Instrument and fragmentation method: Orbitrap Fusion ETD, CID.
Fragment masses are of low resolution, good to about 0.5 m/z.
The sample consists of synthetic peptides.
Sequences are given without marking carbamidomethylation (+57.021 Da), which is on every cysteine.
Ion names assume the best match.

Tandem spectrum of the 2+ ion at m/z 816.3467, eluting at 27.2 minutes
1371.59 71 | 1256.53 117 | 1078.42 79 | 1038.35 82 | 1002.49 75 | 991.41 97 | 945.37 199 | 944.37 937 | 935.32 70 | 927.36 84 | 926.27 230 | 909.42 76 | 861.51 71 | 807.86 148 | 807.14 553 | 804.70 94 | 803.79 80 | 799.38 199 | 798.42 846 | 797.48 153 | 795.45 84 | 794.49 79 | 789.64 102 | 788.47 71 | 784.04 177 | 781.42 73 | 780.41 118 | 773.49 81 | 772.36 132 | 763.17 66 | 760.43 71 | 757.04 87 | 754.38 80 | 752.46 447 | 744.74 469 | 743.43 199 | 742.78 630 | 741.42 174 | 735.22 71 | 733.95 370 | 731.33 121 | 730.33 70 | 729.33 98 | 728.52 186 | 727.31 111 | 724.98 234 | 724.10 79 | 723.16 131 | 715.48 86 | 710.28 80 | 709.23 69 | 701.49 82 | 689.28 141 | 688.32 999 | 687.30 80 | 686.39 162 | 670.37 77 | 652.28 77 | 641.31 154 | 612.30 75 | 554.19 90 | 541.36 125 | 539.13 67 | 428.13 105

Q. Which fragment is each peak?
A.
y6 688.32
y9 +SSE 991.41
y10 +S 1078.42
b5 554.19
b6 +S 641.31
b7 +S 728.52
b9 +SE 944.37
b12 +PSQ 1256.53
b13 +D 1371.59
b13^2+ 686.39
b14^2+ +I 742.78
y6-18 670.37
b7-18 710.28
b8-18 797.48
b9-18 926.27
prec-18^2+ 807.14
y6 M+1 689.28
b7 M+1 729.33
b9-18 M+1 927.36
b9 M+1 945.37

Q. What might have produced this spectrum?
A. GHMDLSSSEPSQDIE [0.99]

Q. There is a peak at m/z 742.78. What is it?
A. m/z 742.78 is b14^2+: the first 14 residues (GHMDLSSSEPSQDI), charge 2+.